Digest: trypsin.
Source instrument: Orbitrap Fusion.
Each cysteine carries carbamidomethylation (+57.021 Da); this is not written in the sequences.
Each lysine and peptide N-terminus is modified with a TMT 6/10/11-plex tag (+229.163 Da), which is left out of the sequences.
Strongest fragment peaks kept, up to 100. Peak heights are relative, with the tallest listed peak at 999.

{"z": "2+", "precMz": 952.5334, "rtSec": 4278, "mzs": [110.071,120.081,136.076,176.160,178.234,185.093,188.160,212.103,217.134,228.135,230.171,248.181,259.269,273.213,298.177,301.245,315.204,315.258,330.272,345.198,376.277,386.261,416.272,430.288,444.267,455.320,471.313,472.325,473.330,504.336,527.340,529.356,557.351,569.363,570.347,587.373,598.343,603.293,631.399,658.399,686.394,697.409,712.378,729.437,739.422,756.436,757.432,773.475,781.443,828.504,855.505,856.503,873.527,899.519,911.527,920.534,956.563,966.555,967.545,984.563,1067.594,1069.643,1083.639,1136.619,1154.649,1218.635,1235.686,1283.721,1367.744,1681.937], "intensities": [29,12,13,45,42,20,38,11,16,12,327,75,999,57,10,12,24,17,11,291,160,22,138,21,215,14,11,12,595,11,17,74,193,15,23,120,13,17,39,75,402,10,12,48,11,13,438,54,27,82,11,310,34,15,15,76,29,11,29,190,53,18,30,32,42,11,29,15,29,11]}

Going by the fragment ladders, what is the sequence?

The precursor is at m/z 952.5334, its charge is 2+, and its neutral mass is 1903.052 Da.

From the C-terminus, the y series, with water plus one proton (19.018) as its origin:
y1 376.277: +357.259 = K(+229.16)
y2 473.330: +97.053 = P
y3 587.373: +114.043 = N
y5 773.475: +186.102 = a gap that could be S + V
Last y ion to whole peptide (MH+): 1130.58 = unidentified residues

b series read N-terminus first; origin at a proton (1.007):
b1 345.198: +344.191 = D with the terminal +229.16
b2 444.267: +99.069 = V
b3 557.351: +113.084 = L/I
b4 686.394: +129.043 = E
b5 757.432: +71.038 = A
b6 856.503: +99.071 = V
b7 984.563: +128.060 = Q
b9 1218.635: +234.072 = a gap that could be M(+15.99) + S

Between the cleavages of b 984.563 and y 773.475, by the precursor mass: 147.03 = M(+15.99)
Between the cleavages of b 1218.635 and y 773.475, by the precursor mass: 87.04 = S
Between the cleavages of b 1218.635 and y 587.373, by the precursor mass: 99.06 = V

The peptide that matches is DVLEAVQM[+15.9949]SVNPK, with a calculated mass of 1903.049 Da. The masses do not tell L from I, so that choice is not read from the ladders.

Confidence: 99%
Fragment ions: [(212.103, "internal NP"), (228.135, "internal VQ"), (230.171, "whole tag"), (345.198, "b1"), (376.277, "y1"), (416.272, "a2"), (444.267, "b2"), (455.320, "y2-18"), (473.330, "y2"), (529.356, "a3"), (557.351, "b3"), (569.363, "y3-18"), (570.347, "y3-17"), (587.373, "y3"), (658.399, "a4"), (686.394, "b4"), (729.437, "a5"), (739.422, "b5-18"), (757.432, "b5"), (773.475, "y5"), (828.504, "a6"), (856.503, "b6"), (920.534, "parent-64(2+)"), (956.563, "a7"), (966.555, "b7-18"), (984.563, "b7"), (1067.594, "b8-64"), (1083.639, "y8-64"), (1218.635, "b9"), (1283.721, "y10-64"), (1367.744, "b11-64")]